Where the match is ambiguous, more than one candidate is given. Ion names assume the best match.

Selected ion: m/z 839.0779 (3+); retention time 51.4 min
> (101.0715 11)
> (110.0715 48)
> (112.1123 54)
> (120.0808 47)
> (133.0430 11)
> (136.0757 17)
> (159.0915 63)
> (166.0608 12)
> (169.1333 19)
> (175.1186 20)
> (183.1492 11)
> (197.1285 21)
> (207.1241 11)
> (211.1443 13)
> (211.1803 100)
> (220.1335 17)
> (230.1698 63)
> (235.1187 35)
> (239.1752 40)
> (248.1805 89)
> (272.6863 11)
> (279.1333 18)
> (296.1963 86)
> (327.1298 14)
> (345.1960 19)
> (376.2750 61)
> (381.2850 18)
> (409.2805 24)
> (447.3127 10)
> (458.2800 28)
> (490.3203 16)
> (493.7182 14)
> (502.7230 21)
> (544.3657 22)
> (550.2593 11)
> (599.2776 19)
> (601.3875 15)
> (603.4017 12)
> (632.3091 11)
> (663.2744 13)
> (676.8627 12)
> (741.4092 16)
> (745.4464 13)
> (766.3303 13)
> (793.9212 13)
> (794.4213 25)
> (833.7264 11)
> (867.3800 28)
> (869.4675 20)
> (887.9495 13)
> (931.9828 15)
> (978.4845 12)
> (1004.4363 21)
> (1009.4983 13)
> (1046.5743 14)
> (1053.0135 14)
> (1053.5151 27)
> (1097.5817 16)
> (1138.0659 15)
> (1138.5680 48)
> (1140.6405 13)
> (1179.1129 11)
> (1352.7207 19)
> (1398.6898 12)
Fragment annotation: 101.0715 is immonium Q, 110.0715 is immonium H, 133.0430 is immonium C(cam), 159.0915 is immonium W, 175.1186 is y1, 230.1698 is whole tag, 345.1960 is b1, 458.2800 is b2, 493.7182 is y8-H2O^2, 502.7230 is y8^2, 550.2593 is y9-H2O^2, 741.4092 is b4, 766.3303 is y6, 867.3800 is y7, 869.4675 is b5, 1004.4363 is y8, 1053.5151 is b15-H2O^2, 1097.5817 is b7, 1398.6898 is b9
Candidate: [+229.1629]-DLPWQIDWDIHTC[+57.0215]TLC[+57.0215]GR
Estimated probability: 0.99
Modified residues: a TMT 6/10/11-plex tag on the N-terminus, carbamidomethylation on C13 and carbamidomethylation on C16
Molecular formula: C108[13C]4H168N29[15N]O32S2
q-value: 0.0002
Protein's organism: Oceanidesulfovibrio marinus
Measured neutral mass: 2514.212 Da
Order not fixed by the main ion series: P3-W4, I6-D7, W8-D9, C13-G17

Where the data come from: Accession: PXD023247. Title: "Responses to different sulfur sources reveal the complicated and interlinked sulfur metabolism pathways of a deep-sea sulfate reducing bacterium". Organism: Oceanidesulfovibrio marinus. Experimental condition: run type: fraction series; strain: CS1; material: cells. enzyme=trypsin. The mass spectrometer used was Q Exactive Plus, with HCD as the fragmentation method.